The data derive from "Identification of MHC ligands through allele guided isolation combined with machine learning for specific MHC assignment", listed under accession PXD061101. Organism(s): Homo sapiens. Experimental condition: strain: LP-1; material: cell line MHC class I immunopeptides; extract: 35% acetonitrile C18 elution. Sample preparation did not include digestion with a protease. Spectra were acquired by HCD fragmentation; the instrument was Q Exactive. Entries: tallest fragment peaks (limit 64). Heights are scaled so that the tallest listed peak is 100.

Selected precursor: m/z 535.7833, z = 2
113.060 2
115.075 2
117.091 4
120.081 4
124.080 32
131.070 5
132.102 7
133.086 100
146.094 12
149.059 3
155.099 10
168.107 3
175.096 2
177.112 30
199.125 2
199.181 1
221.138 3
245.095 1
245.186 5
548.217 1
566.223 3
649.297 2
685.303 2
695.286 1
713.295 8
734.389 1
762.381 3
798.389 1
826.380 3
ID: M[+15.9949]PSSFFLLL 0.75 / TMFGEFILL 0.15
Another sequence also explains some of the peaks.
Identified fragments for the leading candidate: 132.102 y1+ +L, 245.186 y2+ +L, 245.095 b2+ +M[+15.9949]P, 566.223 b5+ +SSF, 713.295 b6+ +F, 826.380 b7+ +L, 548.217 b5-H2O+, 649.297 b6-CH4SO+, 695.286 b6-H2O+, 762.381 b7-CH4SO+, 685.303 a6+, 798.389 a7+, 120.081 imm F